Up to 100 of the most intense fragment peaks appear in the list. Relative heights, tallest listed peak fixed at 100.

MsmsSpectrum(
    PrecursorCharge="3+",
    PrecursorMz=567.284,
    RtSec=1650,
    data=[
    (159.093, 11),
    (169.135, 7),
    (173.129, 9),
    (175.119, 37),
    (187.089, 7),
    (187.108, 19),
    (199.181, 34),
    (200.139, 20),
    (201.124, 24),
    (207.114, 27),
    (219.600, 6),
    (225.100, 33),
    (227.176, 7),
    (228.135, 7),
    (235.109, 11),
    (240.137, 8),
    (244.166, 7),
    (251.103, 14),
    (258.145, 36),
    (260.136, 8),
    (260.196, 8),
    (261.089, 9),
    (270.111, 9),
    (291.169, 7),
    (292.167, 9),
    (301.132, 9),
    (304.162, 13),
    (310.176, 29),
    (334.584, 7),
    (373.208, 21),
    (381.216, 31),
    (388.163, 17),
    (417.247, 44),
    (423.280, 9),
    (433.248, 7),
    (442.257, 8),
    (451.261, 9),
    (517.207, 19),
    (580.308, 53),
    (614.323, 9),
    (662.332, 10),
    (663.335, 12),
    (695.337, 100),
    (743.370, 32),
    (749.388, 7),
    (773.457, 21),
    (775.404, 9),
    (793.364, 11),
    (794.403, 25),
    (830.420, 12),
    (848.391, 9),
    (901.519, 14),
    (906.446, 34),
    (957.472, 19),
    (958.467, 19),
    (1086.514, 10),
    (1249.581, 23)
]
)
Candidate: IISHYEYVDYIER
Certainty: 99%
Monoisotopic mass: 1698.8253 Da
Bond coverage: 10 of 12
Specificity: one end was not made by the enzyme
Residues the ladder does not order: S3-H4
Matched peaks:
* 173.129 = int IS-28
* 175.119 = y1
* 199.181 = a2
* 201.124 = int IS
* 225.100 = int SH
* 227.176 = b2
* 301.132 = int HY
* 304.162 = y2
* 388.163 = int SHY
* 417.247 = y3
* 433.248 = b4-18
* 451.261 = b4
* 517.207 = int SHYE
* 580.308 = y4
* 614.323 = b5
* 695.337 = y5
* 743.370 = b6
* 794.403 = y6
* 906.446 = b7
* 957.472 = y7
* 1086.514 = y8
* 1249.581 = y9

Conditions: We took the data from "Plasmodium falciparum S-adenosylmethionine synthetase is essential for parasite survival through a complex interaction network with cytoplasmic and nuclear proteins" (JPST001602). The sample: organism: Plasmodium falciparum; strain: NF54; extract: streptavidin pull-down of biotinylated proteins; method: nanoLC-MS/MS Orbitrap Exploris 480 DDA positive mode. The protease here was trypsin. Frag. method: HCD.